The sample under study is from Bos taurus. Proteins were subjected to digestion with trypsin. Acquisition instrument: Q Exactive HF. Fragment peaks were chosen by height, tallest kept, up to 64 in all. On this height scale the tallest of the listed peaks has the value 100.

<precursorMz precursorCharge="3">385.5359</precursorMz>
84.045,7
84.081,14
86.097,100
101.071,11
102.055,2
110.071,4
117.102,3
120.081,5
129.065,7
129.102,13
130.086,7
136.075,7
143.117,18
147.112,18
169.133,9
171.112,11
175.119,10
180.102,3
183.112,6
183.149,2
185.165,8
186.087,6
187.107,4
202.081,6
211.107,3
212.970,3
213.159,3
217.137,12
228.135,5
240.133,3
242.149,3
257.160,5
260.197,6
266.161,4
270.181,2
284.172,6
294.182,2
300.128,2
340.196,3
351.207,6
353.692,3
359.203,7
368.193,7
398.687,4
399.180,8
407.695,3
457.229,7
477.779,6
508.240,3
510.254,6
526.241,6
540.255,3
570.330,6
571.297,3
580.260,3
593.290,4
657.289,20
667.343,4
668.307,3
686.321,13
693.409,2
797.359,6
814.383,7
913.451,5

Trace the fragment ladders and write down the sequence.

The precursor ion (m/z 385.5359, charge 3+) has a neutral mass of 1153.586 Da.

Beginning at water plus a proton (19.018), read the y ions from the C-terminus:
y1 147.112: +128.094 = K
y2 284.172: +137.060 = H
y4 571.297: +287.125 = a gap consistent with C(+71.04) + L/I, or M + R, or T + W
y5 686.321: +115.024 = D
y6 814.383: +128.062 = Q
y7 913.451: +99.068 = V
From the end of the y ladder to the whole peptide (MH+): 241.14 = a gap consistent with L/I + Q

b series, reading in from the N-terminus, initial value a proton (1.007):
b? 129.065: +128.058 = a gap consistent with Q, or A + G
b? 242.149: +113.084 = L/I

So far the sequence reads [gap 128.058]LVQD[gap 287.125]HK, with masses in place of the unread parts. Mass does not tell L from I, so L stands for either.

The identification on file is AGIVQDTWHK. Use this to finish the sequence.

AG accounts for the 128.058 gap (calc. 128.059).
TW accounts for the 287.125 gap (calc. 287.127).
Whole peptide: calculated 1153.588 Da, measured 1153.586.

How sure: 0.99
Ion assignments: y1 at 147.112, y2 at 284.172, y4 at 571.297, y5 at 686.321, y6 at 814.383, y6(2+) at 407.695, y7 at 913.451, y7(2+) at 457.229, b2 at 129.065, b3 at 242.149, y1-H2O at 129.102, y1-NH3 at 130.086, y2-H2O at 266.161, y5-H2O at 668.307, y6-NH3 at 797.359, y6-H2O(2+) at 398.687, y6-NH3(2+) at 399.180, b7-H2O at 667.343, a2 at 101.071, internal-GI-CO at 143.117, internal-GI at 171.112, internal-IV-CO at 185.165, internal-IV at 213.159, internal-VQ at 228.135, internal-GIV at 270.181, Imm-Q-NH3 at 84.045, Imm-K-NH3 at 84.081, Imm-L/I at 86.097, Imm-H at 110.071